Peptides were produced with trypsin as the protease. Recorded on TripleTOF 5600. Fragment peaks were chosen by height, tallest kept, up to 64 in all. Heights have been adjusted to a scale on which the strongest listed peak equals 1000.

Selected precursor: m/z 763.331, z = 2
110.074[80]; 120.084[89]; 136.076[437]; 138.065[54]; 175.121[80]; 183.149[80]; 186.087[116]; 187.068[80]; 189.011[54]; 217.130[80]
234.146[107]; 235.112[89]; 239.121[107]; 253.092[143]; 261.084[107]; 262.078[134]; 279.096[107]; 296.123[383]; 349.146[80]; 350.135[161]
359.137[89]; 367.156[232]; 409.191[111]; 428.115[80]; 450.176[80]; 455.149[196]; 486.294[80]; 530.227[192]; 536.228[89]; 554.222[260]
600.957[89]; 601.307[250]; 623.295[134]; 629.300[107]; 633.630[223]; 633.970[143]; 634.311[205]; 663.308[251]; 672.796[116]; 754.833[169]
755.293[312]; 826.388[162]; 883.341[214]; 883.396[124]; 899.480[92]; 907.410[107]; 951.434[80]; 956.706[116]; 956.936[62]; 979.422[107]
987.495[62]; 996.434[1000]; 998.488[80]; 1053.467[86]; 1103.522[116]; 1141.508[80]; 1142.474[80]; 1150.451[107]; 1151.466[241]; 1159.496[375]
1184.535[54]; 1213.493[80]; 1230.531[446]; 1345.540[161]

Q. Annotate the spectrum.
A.
- 296.123: y(2) +NY
- 367.156: y(3) +A
- 530.227: y(4) +Y
- 253.092: b(2) +DH
- 455.149: b(4) +SD
- 554.222: b(5) +V
- 755.293: b(7) +SN
- 883.341: b(8) +Q
- 996.434: b(9) +L
- 1159.496: b(10) +Y
- 1230.531: b(11) +A
- 672.796: b(12)(2+) +N
- 279.096: y(2)-NH3
- 349.146: y(3)-H2O
- 350.135: y(3)-NH3
- 1142.474: b(10)-NH3
- 186.087: internal AN
- 136.076: imm(Y)

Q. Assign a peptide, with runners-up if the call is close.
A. {"DHSDVSNQLYANY": "99%"}